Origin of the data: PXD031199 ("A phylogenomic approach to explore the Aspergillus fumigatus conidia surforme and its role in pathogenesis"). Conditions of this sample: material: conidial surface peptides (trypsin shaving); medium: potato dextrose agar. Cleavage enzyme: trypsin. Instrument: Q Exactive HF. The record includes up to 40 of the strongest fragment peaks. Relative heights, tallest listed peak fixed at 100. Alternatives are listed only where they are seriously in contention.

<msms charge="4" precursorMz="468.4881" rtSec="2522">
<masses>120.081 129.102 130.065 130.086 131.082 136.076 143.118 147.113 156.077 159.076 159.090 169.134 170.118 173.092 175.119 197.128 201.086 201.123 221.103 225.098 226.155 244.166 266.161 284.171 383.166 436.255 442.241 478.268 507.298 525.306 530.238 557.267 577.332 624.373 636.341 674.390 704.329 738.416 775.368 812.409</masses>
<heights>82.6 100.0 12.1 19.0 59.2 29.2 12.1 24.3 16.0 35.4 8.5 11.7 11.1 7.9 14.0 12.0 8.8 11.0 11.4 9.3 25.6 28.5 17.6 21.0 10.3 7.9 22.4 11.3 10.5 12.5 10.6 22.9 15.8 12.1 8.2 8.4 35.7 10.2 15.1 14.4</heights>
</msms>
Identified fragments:
y1 +K 147.11
y2 +H 284.17
y4 +SA 442.24
y5 +D 557.27
y6 +F 704.33
y7 +A 775.37
b2 +SA 159.08
b8 812.41
y1-H2O 129.10
y1-NH3 130.09
y2-H2O 266.16
a2 131.08
int. AE-CO 173.09
int. AE 201.09
int. PK 226.16
int. PKVAE 525.31
int. PKVAEV 624.37
imm(F) 120.08
Ranked matches:
1) SAEPKVAEVNAAFDSAHK, probable
Modifications: none | Chemical formula: C81H127N23O28 | Monoisotopic mass: 1869.9221 Da | Mass error: +0.6 ppm | Precursor neutral mass: 1869.923 Da